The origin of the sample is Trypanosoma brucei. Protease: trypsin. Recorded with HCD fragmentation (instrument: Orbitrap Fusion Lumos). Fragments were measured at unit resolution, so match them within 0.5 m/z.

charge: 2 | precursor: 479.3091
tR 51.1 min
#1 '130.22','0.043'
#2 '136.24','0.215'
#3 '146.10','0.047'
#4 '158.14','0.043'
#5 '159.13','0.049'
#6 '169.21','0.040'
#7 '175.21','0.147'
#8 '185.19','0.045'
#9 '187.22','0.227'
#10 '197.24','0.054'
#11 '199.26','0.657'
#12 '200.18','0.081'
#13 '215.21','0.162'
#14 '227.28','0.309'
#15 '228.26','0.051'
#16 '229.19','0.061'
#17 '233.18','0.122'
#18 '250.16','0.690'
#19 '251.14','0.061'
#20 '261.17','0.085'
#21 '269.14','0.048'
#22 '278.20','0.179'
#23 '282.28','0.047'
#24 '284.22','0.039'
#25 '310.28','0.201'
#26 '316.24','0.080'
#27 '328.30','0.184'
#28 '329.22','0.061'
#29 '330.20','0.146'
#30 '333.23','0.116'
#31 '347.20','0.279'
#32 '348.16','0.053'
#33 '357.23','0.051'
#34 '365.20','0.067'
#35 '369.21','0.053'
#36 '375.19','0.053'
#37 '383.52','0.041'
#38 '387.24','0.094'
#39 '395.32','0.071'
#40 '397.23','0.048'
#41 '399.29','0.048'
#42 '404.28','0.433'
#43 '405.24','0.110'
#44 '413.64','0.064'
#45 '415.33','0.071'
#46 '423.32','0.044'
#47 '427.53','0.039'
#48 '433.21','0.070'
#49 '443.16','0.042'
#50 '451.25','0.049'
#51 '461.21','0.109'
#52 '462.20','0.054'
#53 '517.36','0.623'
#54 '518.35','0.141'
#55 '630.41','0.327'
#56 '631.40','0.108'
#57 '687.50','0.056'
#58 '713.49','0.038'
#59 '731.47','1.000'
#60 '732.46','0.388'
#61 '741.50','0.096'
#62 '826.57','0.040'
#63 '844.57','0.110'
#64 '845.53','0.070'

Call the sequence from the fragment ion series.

The neutral mass calculated from the precursor m/z 479.3091 and charge 2+ is 956.604 Da.

Reading the y ions from the C-terminus, with water plus a proton (19.018) as the start:
y1 175.21: +156.19 = R
y3 333.23: +158.02 = possibly A + S, or G + T
y4 404.28: +71.05 = A
y5 517.36: +113.08 = L/I
y6 630.41: +113.05 = L/I
y7 731.47: +101.06 = T
y8 844.57: +113.10 = L/I
Taking the last y ion from MH+ leaves 113.04 = L/I

Reading the b ions from the N-terminus, with a proton (1.007) as the start:
b2 227.28: +226.27 = possibly E + P, or L/I + L/I
b3 328.30: +101.02 = T

Result: LLTLLA[gap 158.02]R, incomplete where a mass is shown. L stands for leucine or isoleucine, which have the same mass.

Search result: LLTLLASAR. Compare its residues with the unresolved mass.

SA accounts for the 158.02 gap (calc. 158.069).
Whole peptide: calculated 956.602 Da, measured 956.604.

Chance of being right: 0.99
Peak assignments:
- y1, 175.21
- y3, 333.23
- y4, 404.28
- y5, 517.36
- y6, 630.41
- y7, 731.47
- y8, 844.57
- b2, 227.28
- b3, 328.30
- y1-NH3, 158.14
- y2-NH3, 229.19
- y4-NH3, 387.24
- y5-H2O++, 250.16
- y7-H2O, 713.49
- y8-H2O, 826.57
- b3-H2O, 310.28
- b4-H2O, 423.32
- a2, 199.26
- y4 13C, 405.24
- y5 13C, 518.35
- y6 13C, 631.40
- y7 13C, 732.46
- y8 13C, 845.53